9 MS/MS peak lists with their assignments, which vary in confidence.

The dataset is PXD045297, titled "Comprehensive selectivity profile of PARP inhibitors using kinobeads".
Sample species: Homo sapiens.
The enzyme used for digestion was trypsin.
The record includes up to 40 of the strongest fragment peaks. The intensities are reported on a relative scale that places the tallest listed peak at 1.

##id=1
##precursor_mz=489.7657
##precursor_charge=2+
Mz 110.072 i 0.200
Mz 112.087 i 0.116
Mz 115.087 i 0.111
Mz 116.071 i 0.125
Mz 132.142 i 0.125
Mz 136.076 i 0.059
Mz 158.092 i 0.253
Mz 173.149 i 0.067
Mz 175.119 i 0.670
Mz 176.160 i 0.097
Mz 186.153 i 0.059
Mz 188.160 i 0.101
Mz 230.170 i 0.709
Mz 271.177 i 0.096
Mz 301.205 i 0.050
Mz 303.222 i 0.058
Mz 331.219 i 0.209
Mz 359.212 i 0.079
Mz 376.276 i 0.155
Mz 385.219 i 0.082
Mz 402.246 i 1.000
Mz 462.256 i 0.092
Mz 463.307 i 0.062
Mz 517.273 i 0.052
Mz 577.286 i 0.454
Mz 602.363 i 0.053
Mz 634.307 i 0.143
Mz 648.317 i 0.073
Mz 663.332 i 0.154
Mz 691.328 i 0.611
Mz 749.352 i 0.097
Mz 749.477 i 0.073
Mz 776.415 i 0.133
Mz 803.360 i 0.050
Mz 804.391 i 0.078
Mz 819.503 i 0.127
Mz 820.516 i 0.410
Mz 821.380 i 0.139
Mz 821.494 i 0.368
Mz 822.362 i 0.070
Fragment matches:
| m/z | ion |
|---|---|
| 175.119 | y1 +R |
| 402.246 | y4 +GGL |
| 517.273 | y5 +D |
| 648.317 | y6 +M |
| 331.219 | b1 +[TMT6plex]-T |
| 462.256 | b2 +M |
| 577.286 | b3 +D |
| 634.307 | b4 +G |
| 691.328 | b5 +G |
| 158.092 | y1-NH3 |
| 271.177 | y2-NH3 |
| 385.219 | y4-NH3 |
| 303.222 | a1 |
| 663.332 | a5 |
| 112.087 | imm R-NH3 |
| 230.170 | tag ion |
Candidate peptides:
1. [TMT6plex]-TMDGGLR (very strong, 99%)
Modified residues: a TMT 6/10/11-plex tag on the N-terminus | Precursor error: +0.1 ppm | Species: Homo sapiens

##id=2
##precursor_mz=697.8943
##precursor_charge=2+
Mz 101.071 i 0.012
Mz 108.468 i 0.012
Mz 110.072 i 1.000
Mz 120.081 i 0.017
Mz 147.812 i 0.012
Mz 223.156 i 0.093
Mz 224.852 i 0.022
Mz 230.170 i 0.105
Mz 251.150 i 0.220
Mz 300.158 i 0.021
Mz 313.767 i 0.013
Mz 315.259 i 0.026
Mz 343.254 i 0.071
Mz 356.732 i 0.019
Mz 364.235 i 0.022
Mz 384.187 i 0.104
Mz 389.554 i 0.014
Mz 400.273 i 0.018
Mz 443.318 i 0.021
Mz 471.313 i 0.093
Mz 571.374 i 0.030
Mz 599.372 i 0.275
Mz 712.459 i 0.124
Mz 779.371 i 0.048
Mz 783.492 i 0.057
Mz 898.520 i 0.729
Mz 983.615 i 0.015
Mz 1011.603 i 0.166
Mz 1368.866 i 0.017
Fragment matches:
| m/z | ion |
|---|---|
| 384.187 | y3 +HLD |
| 343.254 | b1 +[TMT6plex]-L |
| 400.273 | b2 +G |
| 471.313 | b3 +A |
| 599.372 | b4 +Q |
| 712.459 | b5 +L |
| 783.492 | b6 +A |
| 898.520 | b7 +D |
| 1011.603 | b8 +L |
| 315.259 | a1 |
| 443.318 | a3 |
| 571.374 | a4 |
| 983.615 | a8 |
| 223.156 | internal LH-CO |
| 251.150 | internal LH |
| 300.158 | internal LAD |
| 364.235 | internal LHL |
| 101.071 | imm Q |
| 110.072 | imm H |
| 230.170 | tag ion |
Candidate peptides:
1. [TMT6plex]-LGAQLADLHLD (very strong, 99%)
Modified residues: a TMT 6/10/11-plex tag on the N-terminus | Precursor error: -2.0 ppm | Species: Homo sapiens

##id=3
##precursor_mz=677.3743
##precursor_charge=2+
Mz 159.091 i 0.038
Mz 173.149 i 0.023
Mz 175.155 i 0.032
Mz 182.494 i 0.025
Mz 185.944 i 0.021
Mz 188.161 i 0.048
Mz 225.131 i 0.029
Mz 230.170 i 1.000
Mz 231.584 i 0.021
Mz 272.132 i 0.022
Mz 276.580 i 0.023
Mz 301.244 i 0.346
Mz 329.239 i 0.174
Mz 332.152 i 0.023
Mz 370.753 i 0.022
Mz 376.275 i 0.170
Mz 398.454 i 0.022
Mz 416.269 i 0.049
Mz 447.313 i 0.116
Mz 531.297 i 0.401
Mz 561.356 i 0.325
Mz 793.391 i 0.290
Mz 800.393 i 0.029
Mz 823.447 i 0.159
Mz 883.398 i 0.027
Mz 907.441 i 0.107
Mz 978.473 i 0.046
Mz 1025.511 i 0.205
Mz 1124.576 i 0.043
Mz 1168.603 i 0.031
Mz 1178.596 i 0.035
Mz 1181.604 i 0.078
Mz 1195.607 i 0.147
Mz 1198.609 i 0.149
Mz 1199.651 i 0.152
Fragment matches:
| m/z | ion |
|---|---|
| 376.275 | y1 +K[TMT6plex] |
| 447.313 | y2 +A |
| 561.356 | y3 +N |
| 823.447 | y5 +FD |
| 1025.511 | y7 +SD |
| 329.239 | b1 +[TMT6plex]-V |
| 416.269 | b2 +S |
| 531.297 | b3 +D |
| 793.391 | b5 +FD |
| 907.441 | b6 +N |
| 978.473 | b7 +A |
| 301.244 | a1 |
| 230.170 | tag ion |
Candidate peptides:
1. [TMT6plex]-VSDFDNAK[TMT6plex] (very strong, 99%)
Modified residues: a TMT 6/10/11-plex tag on the N-terminus and a TMT 6/10/11-plex tag on K8 | Precursor error: -0.1 ppm | Species: Homo sapiens

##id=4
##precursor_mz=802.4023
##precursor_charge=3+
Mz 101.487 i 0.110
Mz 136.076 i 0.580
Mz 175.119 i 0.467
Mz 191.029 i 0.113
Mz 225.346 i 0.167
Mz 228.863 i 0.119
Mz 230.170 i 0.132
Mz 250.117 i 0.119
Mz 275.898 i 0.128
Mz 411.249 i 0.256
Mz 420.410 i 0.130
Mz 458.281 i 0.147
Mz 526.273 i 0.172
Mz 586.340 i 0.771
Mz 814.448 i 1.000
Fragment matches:
| m/z | ion |
|---|---|
| 175.119 | y1 +R |
| 411.249 | y3 +VH |
| 526.273 | y4 +D |
| 458.281 | b2 +[TMT6plex]-VE |
| 586.340 | b3 +Q |
| 814.448 | b5 +ID |
| 136.076 | imm Y |
| 230.170 | tag ion |
Candidate peptides:
1. [TMT6plex]-VEQIDPSTEYNNFIDVHR (strong, 90%)
Modified residues: a TMT 6/10/11-plex tag on the N-terminus | Precursor error: -0.5 ppm | Species: Homo sapiens

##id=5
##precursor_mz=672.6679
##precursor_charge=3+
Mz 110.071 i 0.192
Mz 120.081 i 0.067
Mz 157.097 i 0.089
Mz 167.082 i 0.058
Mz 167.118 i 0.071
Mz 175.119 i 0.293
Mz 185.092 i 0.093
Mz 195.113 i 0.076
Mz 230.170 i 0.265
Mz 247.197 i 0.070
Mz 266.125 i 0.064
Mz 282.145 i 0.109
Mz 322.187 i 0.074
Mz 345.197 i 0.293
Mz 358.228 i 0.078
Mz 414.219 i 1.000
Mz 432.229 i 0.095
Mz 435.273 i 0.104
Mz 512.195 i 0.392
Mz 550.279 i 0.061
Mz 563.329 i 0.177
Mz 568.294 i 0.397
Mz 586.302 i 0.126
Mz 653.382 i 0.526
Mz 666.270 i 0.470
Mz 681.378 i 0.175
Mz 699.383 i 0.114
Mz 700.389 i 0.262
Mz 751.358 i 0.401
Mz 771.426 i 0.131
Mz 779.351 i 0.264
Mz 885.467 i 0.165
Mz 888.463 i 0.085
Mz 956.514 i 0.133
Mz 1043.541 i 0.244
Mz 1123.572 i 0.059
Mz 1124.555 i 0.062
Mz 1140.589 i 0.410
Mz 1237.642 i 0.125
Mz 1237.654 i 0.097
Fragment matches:
| m/z | ion |
|---|---|
| 175.119 | y1 +R |
| 322.187 | y2 +F |
| 435.273 | y3 +L |
| 563.329 | y4 +Q |
| 700.389 | y5 +H |
| 771.426 | y6 +A |
| 885.467 | y7 +N |
| 956.514 | y8 +A |
| 1043.541 | y9 +S |
| 1140.589 | y10 +P |
| 1237.642 | y11 +P |
| 345.197 | b1 +[TMT6plex]-D |
| 512.195 | b2 +S[Phospho] |
| 666.270 | b4 +PG |
| 779.351 | b5 +I |
| 1123.572 | y10-NH3 |
| 414.219 | b2-H3PO4 |
| 568.294 | b4-H3PO4 |
| 681.378 | b5-H3PO4 |
| 751.358 | a5 |
| 157.097 | internal PS-CO |
| 167.082 | internal PS-H2O |
| 167.118 | internal PP-CO |
| 185.092 | internal PS |
| 195.113 | internal PP |
| 266.125 | internal HQ |
| 282.145 | internal PPS |
| 110.071 | imm H |
| 120.081 | imm F |
| 230.170 | tag ion |
Candidate peptides:
1. [TMT6plex]-DS[Phospho]PGIPPSANAHQLFR (very strong, 99%)
Modified residues: a TMT 6/10/11-plex tag on the N-terminus and phosphorylation on S2 | Precursor error: -0.5 ppm | Species: Homo sapiens

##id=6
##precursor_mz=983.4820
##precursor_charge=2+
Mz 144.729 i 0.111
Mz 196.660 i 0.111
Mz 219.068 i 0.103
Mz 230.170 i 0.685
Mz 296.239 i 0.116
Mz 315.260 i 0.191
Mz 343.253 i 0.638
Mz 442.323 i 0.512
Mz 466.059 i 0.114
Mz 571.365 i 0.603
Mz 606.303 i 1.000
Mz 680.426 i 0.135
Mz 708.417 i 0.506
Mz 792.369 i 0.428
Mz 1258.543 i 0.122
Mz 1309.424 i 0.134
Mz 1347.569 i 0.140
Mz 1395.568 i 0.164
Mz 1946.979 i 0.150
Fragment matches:
| m/z | ion |
|---|---|
| 606.303 | y5 |
| 792.369 | y7 +AD |
| 1258.543 | y11 |
| 343.253 | b1 +[TMT6plex]-L |
| 442.323 | b2 +V |
| 571.365 | b3 +E |
| 708.417 | b4 +H |
| 315.260 | a1 |
| 680.426 | a4 |
| 230.170 | tag ion |
Candidate peptides:
1. [TMT6plex]-LVEHYTSDADGLC[Carbamidomethyl]TR (strong, 90%)
Modified residues: a TMT 6/10/11-plex tag on the N-terminus and carbamidomethylation on C13 | Precursor error: +1.5 ppm | Species: Homo sapiens

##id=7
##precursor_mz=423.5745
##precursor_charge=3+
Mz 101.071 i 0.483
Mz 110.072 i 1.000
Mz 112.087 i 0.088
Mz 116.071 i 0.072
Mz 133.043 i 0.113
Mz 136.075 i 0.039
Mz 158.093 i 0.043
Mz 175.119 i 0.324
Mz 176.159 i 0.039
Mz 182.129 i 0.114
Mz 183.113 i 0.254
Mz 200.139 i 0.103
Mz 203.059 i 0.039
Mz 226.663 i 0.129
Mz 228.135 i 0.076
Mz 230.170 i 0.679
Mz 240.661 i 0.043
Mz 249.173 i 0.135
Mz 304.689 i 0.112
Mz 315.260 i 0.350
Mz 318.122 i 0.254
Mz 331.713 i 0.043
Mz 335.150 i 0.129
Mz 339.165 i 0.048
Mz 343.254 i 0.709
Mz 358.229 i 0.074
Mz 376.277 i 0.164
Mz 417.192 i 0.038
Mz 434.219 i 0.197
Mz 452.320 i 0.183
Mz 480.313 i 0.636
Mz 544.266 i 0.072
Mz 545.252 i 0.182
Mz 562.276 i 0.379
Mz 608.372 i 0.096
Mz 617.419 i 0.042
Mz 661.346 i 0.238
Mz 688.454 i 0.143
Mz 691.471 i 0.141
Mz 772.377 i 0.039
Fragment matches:
| m/z | ion |
|---|---|
| 175.119 | y1 +R |
| 335.150 | y2 +C[Carbamidomethyl] |
| 434.219 | y3 +V |
| 562.276 | y4 +Q |
| 661.346 | y5 +V |
| 343.254 | b1 +[TMT6plex]-I |
| 480.313 | b2 +H |
| 240.661 | b2 2+ |
| 608.372 | b3 +Q |
| 304.689 | b3 2+ |
| 158.093 | y1-NH3 |
| 318.122 | y2-NH3 |
| 417.192 | y3-NH3 |
| 544.266 | y4-H2O |
| 545.252 | y4-NH3 |
| 772.377 | y6-NH3 |
| 315.260 | a1 |
| 452.320 | a2 |
| 200.139 | internal QV-CO |
| 228.135 | internal QV |
| 101.071 | imm Q |
| 110.072 | imm H |
| 112.087 | imm R-NH3 |
| 133.043 | imm C(cam) |
| 230.170 | tag ion |
Candidate peptides:
1. [TMT6plex]-IHQVQVC[Carbamidomethyl]R (very strong, 99%)
Modified residues: a TMT 6/10/11-plex tag on the N-terminus and carbamidomethylation on C7 | Precursor error: -0.4 ppm | Species: Homo sapiens

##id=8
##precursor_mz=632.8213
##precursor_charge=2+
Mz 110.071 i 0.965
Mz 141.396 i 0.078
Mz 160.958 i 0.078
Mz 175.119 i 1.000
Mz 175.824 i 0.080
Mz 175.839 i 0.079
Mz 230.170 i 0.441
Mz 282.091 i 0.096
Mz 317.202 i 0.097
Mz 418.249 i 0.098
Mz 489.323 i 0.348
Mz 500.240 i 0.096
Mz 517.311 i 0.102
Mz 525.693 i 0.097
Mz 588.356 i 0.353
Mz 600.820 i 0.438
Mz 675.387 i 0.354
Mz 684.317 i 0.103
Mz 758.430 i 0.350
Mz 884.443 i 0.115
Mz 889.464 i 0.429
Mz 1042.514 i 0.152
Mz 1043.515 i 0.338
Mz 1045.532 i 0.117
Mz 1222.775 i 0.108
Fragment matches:
| m/z | ion |
|---|---|
| 175.119 | y1 +R |
| 317.202 | b1 +[TMT6plex]-S |
| 418.249 | b2 +T |
| 588.356 | b4 +VA |
| 675.387 | b5 +S |
| 884.443 | y8-CH4SO |
| 889.464 | b7-CH4SO |
| 489.323 | a3 |
| 600.820 | precursor-CH4SO 2+ |
| 110.071 | imm H |
| 230.170 | tag ion |
Candidate peptides:
1. [TMT6plex]-STVASM[Oxidation]MHR (weak, 50%)
2. [TMT6plex]-STVASMM[Oxidation]HR (weak, 50%)

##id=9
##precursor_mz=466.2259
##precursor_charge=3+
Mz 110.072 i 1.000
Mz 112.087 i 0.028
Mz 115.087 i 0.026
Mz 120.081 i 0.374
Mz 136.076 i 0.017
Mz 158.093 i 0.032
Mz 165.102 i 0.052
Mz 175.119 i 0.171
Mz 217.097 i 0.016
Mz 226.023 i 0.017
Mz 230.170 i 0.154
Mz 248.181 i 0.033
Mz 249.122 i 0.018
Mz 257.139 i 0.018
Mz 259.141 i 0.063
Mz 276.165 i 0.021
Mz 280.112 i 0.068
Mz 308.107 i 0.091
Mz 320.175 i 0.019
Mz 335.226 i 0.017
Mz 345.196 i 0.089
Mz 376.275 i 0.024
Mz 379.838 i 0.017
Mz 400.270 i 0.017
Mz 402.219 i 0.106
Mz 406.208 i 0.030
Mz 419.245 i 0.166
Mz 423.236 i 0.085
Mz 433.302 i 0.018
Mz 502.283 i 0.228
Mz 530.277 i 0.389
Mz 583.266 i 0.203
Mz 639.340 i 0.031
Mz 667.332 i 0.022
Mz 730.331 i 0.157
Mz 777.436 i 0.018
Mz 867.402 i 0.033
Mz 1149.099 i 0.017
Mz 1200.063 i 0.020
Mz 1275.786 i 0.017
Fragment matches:
| m/z | ion |
|---|---|
| 175.119 | y1 +R |
| 276.165 | y2 +T |
| 423.236 | y3 +F |
| 583.266 | y4 +C[Carbamidomethyl] |
| 730.331 | y5 +F |
| 867.402 | y6 +H |
| 345.196 | b1 +[TMT6plex]-D |
| 402.219 | b2 +G |
| 530.277 | b3 +Q |
| 667.332 | b4 +H |
| 158.093 | y1-NH3 |
| 259.141 | y2-NH3 |
| 406.208 | y3-NH3 |
| 502.283 | a3 |
| 639.340 | a4 |
| 249.122 | internal FT |
| 280.112 | internal FC[Carbamidomethyl]-CO |
| 308.107 | internal FC[Carbamidomethyl] |
| 110.072 | imm H |
| 112.087 | imm R-NH3 |
| 120.081 | imm F |
| 230.170 | tag ion |
Candidate peptides:
1. [TMT6plex]-DGQHFC[Carbamidomethyl]FTR (very strong, 99%)
Modified residues: a TMT 6/10/11-plex tag on the N-terminus and carbamidomethylation on C6 | Precursor error: +0.2 ppm | Species: Homo sapiens